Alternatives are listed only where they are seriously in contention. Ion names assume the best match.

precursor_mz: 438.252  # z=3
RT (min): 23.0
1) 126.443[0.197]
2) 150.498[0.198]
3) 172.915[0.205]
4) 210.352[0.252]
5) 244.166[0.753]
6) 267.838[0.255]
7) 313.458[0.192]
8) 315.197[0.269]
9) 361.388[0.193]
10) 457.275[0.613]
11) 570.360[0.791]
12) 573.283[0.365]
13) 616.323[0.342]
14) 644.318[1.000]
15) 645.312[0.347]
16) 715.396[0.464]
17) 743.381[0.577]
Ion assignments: 244.166 -> y2, 315.197 -> y3, 457.275 -> y5, 570.360 -> y6, 573.283 -> b5, 644.318 -> b6, 743.381 -> b7, 616.323 -> a6, 715.396 -> a7
First choice: RMEVGAVIAAAPK, probability 0.99
Monoisotopic mass: 1311.7333 Da | Matched intensity: 74% | Backbone bonds with an ion: 6 of 12 | Neutral mass: 1311.734 Da | Order taken from the database: R1-G5, P12-K13

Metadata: organism=Eubacterium maltosivorans. Conditions of this sample: material: cells; medium: basal medium with 2.5 g/L peptone and 2.5 g/L yeast extract; time: late exponential phase. The protease here was trypsin. MS/MS on Orbitrap Exploris 480, fragmentation by HCD.